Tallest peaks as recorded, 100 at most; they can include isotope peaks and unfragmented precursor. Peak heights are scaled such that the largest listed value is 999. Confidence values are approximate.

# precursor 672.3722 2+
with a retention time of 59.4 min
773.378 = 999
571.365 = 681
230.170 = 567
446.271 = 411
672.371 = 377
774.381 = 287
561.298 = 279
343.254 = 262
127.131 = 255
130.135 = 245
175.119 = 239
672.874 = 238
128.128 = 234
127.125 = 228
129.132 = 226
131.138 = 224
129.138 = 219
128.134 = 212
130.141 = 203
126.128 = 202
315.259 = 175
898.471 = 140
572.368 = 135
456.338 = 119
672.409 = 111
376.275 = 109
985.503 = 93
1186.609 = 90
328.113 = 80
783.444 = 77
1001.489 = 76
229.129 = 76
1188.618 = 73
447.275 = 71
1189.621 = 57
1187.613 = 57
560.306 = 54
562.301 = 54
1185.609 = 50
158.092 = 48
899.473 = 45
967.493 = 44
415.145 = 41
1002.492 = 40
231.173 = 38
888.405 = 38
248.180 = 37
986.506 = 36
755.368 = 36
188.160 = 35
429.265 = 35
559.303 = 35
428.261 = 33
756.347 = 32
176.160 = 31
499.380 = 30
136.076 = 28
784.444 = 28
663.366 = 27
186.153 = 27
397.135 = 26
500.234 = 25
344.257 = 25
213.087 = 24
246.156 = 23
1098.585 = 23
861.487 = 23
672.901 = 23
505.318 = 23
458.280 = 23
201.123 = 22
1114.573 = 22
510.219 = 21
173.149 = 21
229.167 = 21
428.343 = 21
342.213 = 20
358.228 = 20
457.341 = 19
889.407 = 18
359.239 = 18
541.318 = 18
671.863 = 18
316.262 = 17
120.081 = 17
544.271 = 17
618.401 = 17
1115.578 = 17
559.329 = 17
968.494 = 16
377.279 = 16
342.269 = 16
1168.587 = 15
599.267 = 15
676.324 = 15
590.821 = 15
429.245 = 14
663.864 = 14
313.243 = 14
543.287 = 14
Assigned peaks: y1 +R (175.119); y2 +A (246.156); y3 +L (359.239); y4 +S (446.271); y5 +D (561.298); y6 +D (676.324); y7 +P (773.378); y8 +D (888.405); y9 +I (1001.489); b1 +[TMT6plex]-I (343.254); b2 +I (456.338); b3 +D (571.365); b5 +PD (783.444); b6 +D (898.471); b7 +S (985.503); b8 +L (1098.585); y1-17 (158.092); y2-17 (229.129); y3-17 (342.213); y4-18 (428.261); y4-17 (429.245); y5-18 (543.287); y5-17 (544.271); y7-18 (755.368); y7-17 (756.347); b7-18 (967.493); a1 (315.259); a2 (428.343); parent-18^2 (663.366); parent^2 (672.371); SL internal (201.123); DP internal (213.087); DPD internal (328.113); PDDS internal (415.145); PDDSLA internal (599.267); cleaved tag (230.170); reporter ion (126.128); reporter ion (127.125); reporter ion (127.131); reporter ion (128.128); reporter ion (128.134); reporter ion (129.132); reporter ion (129.138); reporter ion (130.135); reporter ion (130.141); reporter ion (131.138); cleaved tag iso1 (231.173); a1 iso1 (316.262); b1 iso1 (344.257); y4 iso1 (447.275); b2 iso1 (457.341); y5 iso1 (562.301); b3 iso1 (572.368); parent-18^2 iso1 (663.864); parent^2 iso1 (672.874); y7 iso1 (774.381); b5 iso1 (784.444); y8 iso1 (889.407); b6 iso1 (899.473); b7-18 iso1 (968.494); b7 iso1 (986.506); y9 iso1 (1002.492)
Suggested sequence: [TMT6plex]-IIDPDDSLAR
How sure: 99%
Mods: a TMT 6/10/11-plex tag on the N-terminus | Monoisotopic mass: 1342.7295 Da | Precursor mass error: +0.2 ppm | Cleavages seen: 9 of 9 | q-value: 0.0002 | From protein: lysozyme (Dmel\CG14823, Q9VS11) | Species: Drosophila melanogaster | Measured neutral mass: 1342.730 Da

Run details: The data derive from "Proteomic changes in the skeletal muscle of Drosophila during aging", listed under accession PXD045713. The sample was prepared from Drosophila melanogaster. Recorded for this sample: run type: fraction series; strain: w1118; material: thorax (skeletal muscle), male; mixed conditions: age 1 week and 8 weeks; fraction: 9. The digestion used trypsin. These are HCD spectra acquired on Orbitrap Fusion.